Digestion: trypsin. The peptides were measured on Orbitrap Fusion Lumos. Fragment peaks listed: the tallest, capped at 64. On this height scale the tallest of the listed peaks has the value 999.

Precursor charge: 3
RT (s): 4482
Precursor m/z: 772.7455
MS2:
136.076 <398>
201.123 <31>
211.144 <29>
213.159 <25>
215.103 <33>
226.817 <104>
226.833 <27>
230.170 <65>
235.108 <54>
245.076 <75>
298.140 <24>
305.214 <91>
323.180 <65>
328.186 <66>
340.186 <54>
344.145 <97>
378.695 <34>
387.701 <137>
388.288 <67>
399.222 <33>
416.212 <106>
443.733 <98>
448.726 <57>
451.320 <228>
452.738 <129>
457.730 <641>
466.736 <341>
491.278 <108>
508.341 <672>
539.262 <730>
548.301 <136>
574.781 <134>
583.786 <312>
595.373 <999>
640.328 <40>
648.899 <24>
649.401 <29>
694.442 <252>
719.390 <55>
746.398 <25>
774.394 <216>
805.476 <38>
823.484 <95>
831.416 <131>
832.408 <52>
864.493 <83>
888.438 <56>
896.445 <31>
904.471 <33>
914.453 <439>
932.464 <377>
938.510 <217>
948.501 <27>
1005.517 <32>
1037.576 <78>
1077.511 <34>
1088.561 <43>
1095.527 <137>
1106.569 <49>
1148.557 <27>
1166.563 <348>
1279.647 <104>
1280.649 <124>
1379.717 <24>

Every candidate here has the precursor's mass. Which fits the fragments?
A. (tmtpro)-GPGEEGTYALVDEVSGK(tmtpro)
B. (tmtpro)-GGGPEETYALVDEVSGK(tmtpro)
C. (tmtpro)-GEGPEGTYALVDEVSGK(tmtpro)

Choice C ((tmtpro)-GEGPEGTYALVDEVSGK(tmtpro)). Per candidate, the matched b and y ions number 13 for A, 12 for B and 15 for C.

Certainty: very high, 99%
Fragment annotation:
- 136.08: immonium Y
- 213.16: LV internal
- 215.10: VD internal
- 235.11: YA internal
- 245.08: DE internal
- 305.21: intact tag
- 328.19: LVD internal
- 344.15: VDE internal
- 399.22: ALVD internal
- 451.32: y1
- 491.28: b2
- 508.34: y2
- 548.30: b3
- 595.37: y3
- 694.44: y4
- 746.40: a5
- 774.39: b5
- 805.48: y5-H2O
- 823.48: y5
- 831.42: b6
- 904.47: y15-H2O++
- 914.45: b7-H2O
- 932.46: b7
- 938.51: y6
- 1037.58: y7
- 1077.51: b8-H2O
- 1095.53: b8
- 1148.56: b9-H2O
- 1166.56: b9
- 1279.65: b10
- 1280.65: b10 13C